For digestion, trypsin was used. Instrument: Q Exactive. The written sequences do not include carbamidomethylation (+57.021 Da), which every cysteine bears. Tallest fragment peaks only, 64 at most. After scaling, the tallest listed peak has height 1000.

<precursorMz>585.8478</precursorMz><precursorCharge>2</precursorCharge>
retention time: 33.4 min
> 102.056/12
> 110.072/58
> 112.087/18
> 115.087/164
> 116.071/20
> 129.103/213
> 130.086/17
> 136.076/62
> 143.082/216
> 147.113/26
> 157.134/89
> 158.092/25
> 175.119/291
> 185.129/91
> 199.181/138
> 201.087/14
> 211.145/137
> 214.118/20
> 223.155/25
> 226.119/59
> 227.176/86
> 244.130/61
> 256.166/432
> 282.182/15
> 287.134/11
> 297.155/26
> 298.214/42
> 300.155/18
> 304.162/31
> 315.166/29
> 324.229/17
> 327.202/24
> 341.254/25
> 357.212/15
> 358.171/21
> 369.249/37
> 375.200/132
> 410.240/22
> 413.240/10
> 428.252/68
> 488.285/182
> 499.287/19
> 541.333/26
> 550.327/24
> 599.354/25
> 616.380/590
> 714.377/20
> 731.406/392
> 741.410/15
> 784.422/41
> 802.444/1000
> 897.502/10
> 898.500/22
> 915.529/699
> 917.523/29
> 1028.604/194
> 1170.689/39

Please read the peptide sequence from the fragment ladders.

The 2+ precursor at m/z 585.8478 corresponds to a neutral mass of 1169.681 Da.

The y series goes from the C-terminus, and its starting value is water plus a proton (19.018):
y1 175.119: +156.101 = R
y2 304.162: +129.043 = E
y3 375.200: +71.038 = A
y4 488.285: +113.085 = L/I
y5 616.380: +128.095 = K
y6 731.406: +115.026 = D
y7 802.444: +71.038 = A
y8 915.529: +113.085 = L/I
y9 1028.604: +113.075 = L/I
How far from the last y ion to MH+? 142.08 = perhaps A + A

b ions read from the N-terminal end; the starting point is a proton (1.007):
b2 143.082: +142.075 = perhaps A + A
b3 256.166: +113.084 = L/I
b4 369.249: +113.083 = L/I

So far the sequence reads {142.075}LLADKLAER, with masses in place of the unread parts. L = Leu or Ile.

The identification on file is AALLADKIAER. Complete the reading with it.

The gap of 142.075 is AA, calculated 142.074.
Whole peptide: calculated 1169.677 Da, measured 1169.681.

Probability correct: 99%
Fragment matches: 102.056 is imm E; 112.087 is imm R-NH3; 115.087 is a2; 143.082 is b2; 157.134 is int(AL-CO); 158.092 is y1-NH3; 175.119 is y1; 185.129 is int(AL); 199.181 is int(LL-CO); 201.087 is int(AE); 227.176 is int(LL); 244.130 is int(DK); 256.166 is b3; 287.134 is y2-NH3; 298.214 is int(ALL); 300.155 is int(LAD); 304.162 is y2; 315.166 is int(ADK); 341.254 is a4; 357.212 is int(DKI); 358.171 is y3-NH3; 369.249 is b4; 375.200 is y3; 413.240 is int(LLAD); 428.252 is int(LADK); 488.285 is y4; 550.327 is y10++; 599.354 is y5-NH3; 616.380 is y5; 714.377 is y6-NH3; 731.406 is y6; 802.444 is y7; 898.500 is y8-NH3; 915.529 is y8; 1028.604 is y9; 1170.689 is p